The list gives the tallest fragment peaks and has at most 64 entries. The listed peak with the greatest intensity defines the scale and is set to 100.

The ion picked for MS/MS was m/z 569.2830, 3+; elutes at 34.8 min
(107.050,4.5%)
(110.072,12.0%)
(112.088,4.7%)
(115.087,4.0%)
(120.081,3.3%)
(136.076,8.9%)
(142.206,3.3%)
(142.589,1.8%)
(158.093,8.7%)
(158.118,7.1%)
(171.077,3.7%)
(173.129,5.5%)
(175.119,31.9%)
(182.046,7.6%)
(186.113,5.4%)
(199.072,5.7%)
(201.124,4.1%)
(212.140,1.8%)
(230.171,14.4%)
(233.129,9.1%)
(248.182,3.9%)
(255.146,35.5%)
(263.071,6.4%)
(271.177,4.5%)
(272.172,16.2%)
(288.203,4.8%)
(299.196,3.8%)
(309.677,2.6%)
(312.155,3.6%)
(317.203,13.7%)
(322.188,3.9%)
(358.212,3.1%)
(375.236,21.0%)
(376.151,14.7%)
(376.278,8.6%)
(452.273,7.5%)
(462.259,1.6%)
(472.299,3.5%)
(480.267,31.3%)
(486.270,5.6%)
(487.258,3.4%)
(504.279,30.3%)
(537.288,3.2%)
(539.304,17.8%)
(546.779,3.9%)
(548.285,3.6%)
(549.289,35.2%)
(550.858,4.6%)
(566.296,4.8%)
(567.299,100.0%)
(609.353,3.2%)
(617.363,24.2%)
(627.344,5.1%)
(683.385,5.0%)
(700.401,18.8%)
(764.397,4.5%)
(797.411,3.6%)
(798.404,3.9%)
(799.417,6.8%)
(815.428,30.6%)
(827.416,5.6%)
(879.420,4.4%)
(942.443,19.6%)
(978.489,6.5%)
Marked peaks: 175.12 y1 +R; 288.20 y2 +I; 375.24 y3 +S; 504.28 y4 +E; 617.36 y5 +L; 764.40 y6 +M[Oxidation]; 879.42 y7 +D; 317.20 b1 +[TMT6plex]-S; 480.27 b2 +Y; 567.30 b3 +S; 827.42 b5 +PY; 942.44 b6 +D; 158.09 y1-NH3; 271.18 y2-NH3; 358.21 y3-NH3; 486.27 y4-H2O; 700.40 y6-CH4SO; 815.43 y7-CH4SO; 978.49 y8-CH4SO; 462.26 b2-H2O; 549.29 b3-H2O; 452.27 a2; 539.30 a3; 799.42 a5; 173.13 int SI-CO; 201.12 int SI; 263.07 int DM[Oxidation]; 376.15 int PYD; 112.09 immonium R-NH3; 136.08 immonium Y; 230.17 tag ion
Potential peptides:
  [TMT6plex]-SYSPYDM[Oxidation]LESIR, almost certain
PTMs: a TMT 6/10/11-plex tag on the N-terminus and oxidation on M7
Molecular formula: C72[13C]4H117N16[15N]O25S
Theoretical neutral mass: 1704.8232 Da
Matched intensity: 72%
Bond coverage: 10 of 11
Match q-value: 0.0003
Measured neutral mass: 1704.827 Da
Order not shown by the fragments: P4-Y5

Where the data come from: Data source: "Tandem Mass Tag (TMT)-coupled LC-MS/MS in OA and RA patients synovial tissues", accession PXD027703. Organism of origin: Homo sapiens. Recorded for this sample: run type: fraction series; material: synovial tissue; mixed groups: rheumatoid arthritis pools and osteoarthritis pools; extract: high pH reversed-phase peptide fraction. Proteins were cut into peptides with trypsin. The peptide ions were fragmented by HCD; the mass spectrometer was Q Exactive.